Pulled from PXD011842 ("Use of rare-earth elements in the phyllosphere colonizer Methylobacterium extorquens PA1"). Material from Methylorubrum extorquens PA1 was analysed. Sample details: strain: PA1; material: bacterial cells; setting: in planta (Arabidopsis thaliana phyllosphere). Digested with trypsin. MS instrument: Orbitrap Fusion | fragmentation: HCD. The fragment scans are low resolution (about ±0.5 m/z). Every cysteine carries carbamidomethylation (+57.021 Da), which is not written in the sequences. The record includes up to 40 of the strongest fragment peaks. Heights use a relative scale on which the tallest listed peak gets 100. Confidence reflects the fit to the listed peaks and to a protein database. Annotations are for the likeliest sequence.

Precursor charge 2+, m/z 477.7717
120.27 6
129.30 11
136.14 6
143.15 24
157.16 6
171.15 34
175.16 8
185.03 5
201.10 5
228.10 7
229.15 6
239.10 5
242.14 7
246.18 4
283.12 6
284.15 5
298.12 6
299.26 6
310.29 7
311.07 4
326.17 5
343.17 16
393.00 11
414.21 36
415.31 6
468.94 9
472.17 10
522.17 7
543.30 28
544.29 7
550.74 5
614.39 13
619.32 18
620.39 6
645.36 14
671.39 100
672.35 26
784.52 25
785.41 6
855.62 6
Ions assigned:
- y1, 175.16
- y2, 246.18
- y3, 343.17
- y4, 414.21
- y5, 543.30
- y6, 614.39
- y7, 671.39
- y8, 784.52
- y8++, 393.00
- y9, 855.62
- b2, 171.15
- y1-H2O, 157.16
- y2-H2O, 228.10
- y3-NH3, 326.17
- a2, 143.15
- p-H2O++, 468.94
- y4 isotope, 415.31
- y5 isotope, 544.29
- y7 isotope, 672.35
- y8 isotope, 785.41
Assignment: VAIGAEAPAR
Estimated probability: 99%
Also possible: none
Modifications: none | Molecular formula: C41H71N13O13 | Calculated mass: 953.5294 Da | Mass error: -0.6 ppm | Bonds covered: 9 of 9 | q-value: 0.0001 | Source protein: Alpha-2-macroglobulin family protein (KEC54_08140, A0AAX3WL24) | Protein positions: 844-853 | Order taken from the database: none